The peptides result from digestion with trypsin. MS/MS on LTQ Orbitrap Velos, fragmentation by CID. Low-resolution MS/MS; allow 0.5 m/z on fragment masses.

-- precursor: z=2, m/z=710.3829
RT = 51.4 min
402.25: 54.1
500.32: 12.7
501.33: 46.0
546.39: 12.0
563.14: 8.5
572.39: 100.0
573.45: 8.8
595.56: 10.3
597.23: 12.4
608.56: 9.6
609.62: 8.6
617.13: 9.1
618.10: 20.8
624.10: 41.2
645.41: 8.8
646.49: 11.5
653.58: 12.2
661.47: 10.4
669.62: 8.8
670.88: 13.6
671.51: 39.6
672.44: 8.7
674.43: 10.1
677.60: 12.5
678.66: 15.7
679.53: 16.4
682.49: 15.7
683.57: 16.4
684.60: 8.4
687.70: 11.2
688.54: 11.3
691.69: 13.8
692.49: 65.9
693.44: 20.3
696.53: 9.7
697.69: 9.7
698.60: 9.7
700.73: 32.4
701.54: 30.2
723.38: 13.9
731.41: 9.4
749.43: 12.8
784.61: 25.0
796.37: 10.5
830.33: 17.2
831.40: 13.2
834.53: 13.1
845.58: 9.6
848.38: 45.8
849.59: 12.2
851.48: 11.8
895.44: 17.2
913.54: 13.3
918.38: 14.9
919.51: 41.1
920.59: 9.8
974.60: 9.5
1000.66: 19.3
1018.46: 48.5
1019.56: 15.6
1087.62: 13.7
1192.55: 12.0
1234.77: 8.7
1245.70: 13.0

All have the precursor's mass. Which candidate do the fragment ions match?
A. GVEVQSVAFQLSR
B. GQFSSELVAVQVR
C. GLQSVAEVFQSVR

The answer is B. A count of matched b and y ions gives 1 for A, 16 for B and 2 for C.

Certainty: confident
Identified fragments: 572.39 -> y5 | 402.25 -> y3 | 1018.46 -> b10 | 501.33 -> y4 | 848.38 -> b8 | 919.51 -> b9 | 671.51 -> y6 | 784.61 -> y7 | 618.10 -> y11++ | 1000.66 -> y9 | 1019.56 -> b10 isotope | 1087.62 -> y10 | 913.54 -> y8 | 1245.70 -> b12 | 749.43 -> b7 | 920.59 -> b9 isotope | 731.41 -> b7-H2O | 573.45 -> y5 isotope | 672.44 -> y6 isotope | 1234.77 -> y11